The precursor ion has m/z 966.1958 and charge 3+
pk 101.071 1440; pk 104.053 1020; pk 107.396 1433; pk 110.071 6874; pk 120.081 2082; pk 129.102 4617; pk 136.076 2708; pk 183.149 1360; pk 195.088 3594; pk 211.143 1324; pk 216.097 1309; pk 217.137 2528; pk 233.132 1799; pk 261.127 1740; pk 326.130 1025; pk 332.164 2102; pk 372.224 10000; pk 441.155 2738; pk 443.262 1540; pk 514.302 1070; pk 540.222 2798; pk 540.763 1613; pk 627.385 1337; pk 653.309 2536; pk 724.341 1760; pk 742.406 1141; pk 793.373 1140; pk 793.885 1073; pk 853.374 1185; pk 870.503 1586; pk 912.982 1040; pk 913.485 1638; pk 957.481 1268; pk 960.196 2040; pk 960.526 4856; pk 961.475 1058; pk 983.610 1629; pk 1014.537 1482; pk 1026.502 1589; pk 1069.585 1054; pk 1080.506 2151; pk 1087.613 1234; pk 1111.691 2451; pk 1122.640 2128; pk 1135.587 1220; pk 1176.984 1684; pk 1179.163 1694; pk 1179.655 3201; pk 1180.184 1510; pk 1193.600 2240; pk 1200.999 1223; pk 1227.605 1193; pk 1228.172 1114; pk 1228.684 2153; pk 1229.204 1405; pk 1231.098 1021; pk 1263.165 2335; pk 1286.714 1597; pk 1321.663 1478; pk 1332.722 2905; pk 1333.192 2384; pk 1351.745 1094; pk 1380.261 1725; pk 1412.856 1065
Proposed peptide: HGMDVLAENLLQYSTIKLKDIAAPGAK (firm, 99%)
Modified residues: none | Molecular formula: C129H214N34O39S | Precursor mass error: +4.4 ppm | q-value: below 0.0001 | From protein: DNA polymerase I (polA, B2UNN5) | Organism: Akkermansia muciniphila | Precursor neutral mass: 2895.566 Da | Order taken from the database: N9-L10, S14-I16, P24-K27
Labelled peaks: 372.224 -> y4, 110.071 -> imm. H, 960.526 -> precursor-NH3³⁺, 129.102 -> y1-H2O, 195.088 -> b2, 1179.655 -> y22²⁺ M+1, 540.222 -> b5, 441.155 -> b4, 136.076 -> imm. Y, 653.309 -> b6, 1111.691 -> y11, 1263.165 -> b23²⁺, 1193.600 -> b11, 1080.506 -> b10, 1122.640 -> y21²⁺, 960.196 -> precursor-H2O³⁺, 724.341 -> b7, 1380.261 -> y26²⁺, 1179.163 -> y22²⁺, 540.763 -> b10²⁺, 870.503 -> y9, 443.262 -> y5, 1321.663 -> b12, 101.071 -> imm. Q, 627.385 -> y7, 957.481 -> b17²⁺, 1135.587 -> b20²⁺, 853.374 -> b8, 742.406 -> y8, 1351.745 -> y25²⁺, 514.302 -> y6, 1412.856 -> y14, 1069.585 -> b19-NH3²⁺, 326.130 -> b3, 104.053 -> imm. M

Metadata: Taxonomy: Akkermansia muciniphila ATCC BAA-835. Sample conditions: strain: MucT (ATCC BAA-835); material: cells; medium: basal medium; treatment: vehicle control; time: 21 h. For digestion, trypsin was used. The spectra come from Orbitrap Exploris 480, and fragmentation was by HCD.